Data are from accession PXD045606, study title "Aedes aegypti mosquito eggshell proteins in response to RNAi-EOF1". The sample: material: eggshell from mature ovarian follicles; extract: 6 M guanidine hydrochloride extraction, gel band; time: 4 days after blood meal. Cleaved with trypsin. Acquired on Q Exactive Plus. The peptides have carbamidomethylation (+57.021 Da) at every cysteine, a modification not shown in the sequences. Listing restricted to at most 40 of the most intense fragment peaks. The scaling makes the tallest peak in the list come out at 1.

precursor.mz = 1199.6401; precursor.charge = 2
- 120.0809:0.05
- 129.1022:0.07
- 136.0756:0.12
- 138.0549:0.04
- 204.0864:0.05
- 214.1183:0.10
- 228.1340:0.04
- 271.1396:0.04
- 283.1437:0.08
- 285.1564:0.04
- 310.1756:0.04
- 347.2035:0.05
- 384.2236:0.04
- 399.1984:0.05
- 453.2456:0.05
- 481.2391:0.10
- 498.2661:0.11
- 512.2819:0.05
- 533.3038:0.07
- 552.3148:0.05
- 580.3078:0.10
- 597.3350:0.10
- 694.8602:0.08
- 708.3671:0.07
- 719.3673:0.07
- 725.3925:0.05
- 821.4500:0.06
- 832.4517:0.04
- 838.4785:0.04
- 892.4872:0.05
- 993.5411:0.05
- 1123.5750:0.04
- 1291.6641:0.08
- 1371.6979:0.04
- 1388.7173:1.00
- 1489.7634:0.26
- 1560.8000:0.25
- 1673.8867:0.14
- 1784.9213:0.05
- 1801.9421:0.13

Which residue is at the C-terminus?
The residue is arginine (R).

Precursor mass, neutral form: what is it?
Take the m/z, subtract 1.00728, multiply what remains by 2, and you get 2397.266 Da.

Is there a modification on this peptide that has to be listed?
No, nothing to report.

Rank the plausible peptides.
VNIGNVQLATPPAYQLGESVATR
Match confidence: near certain

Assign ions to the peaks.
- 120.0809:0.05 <?>
- 129.1022:0.07 <?>
- 136.0756:0.12 <Y immonium>
- 138.0549:0.04 <?>
- 204.0864:0.05 <?>
- 214.1183:0.10 <b2>
- 228.1340:0.04 <int(NI)>
- 271.1396:0.04 <int(GNV)>
- 283.1437:0.08 <?>
- 285.1564:0.04 <int(NIG)>
- 310.1756:0.04 <b3-NH3>
- 347.2035:0.05 <y3>
- 384.2236:0.04 <b4>
- 399.1984:0.05 <int(NIGN)>
- 453.2456:0.05 <?>
- 481.2391:0.10 <b5-NH3>
- 498.2661:0.11 <b5>
- 512.2819:0.05 <?>
- 533.3038:0.07 <y5>
- 552.3148:0.05 <?>
- 580.3078:0.10 <b6-NH3>
- 597.3350:0.10 <b6>
- 694.8602:0.08 <y13++>
- 708.3671:0.07 <b7-NH3>
- 719.3673:0.07 <y7>
- 725.3925:0.05 <b7>
- 821.4500:0.06 <b8-NH3>
- 832.4517:0.04 <y8>
- 838.4785:0.04 <b8>
- 892.4872:0.05 <b9-NH3>
- 993.5411:0.05 <b10-NH3>
- 1123.5750:0.04 <y10>
- 1291.6641:0.08 <y12>
- 1371.6979:0.04 <y13-NH3>
- 1388.7173:1.00 <y13>
- 1489.7634:0.26 <y14>
- 1560.8000:0.25 <y15>
- 1673.8867:0.14 <y16>
- 1784.9213:0.05 <y17-NH3>
- 1801.9421:0.13 <y17>

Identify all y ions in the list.
y3, y5, y7, y8, y10, y12, y13, y14, y15, y16 and y17.

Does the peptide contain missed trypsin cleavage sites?
No.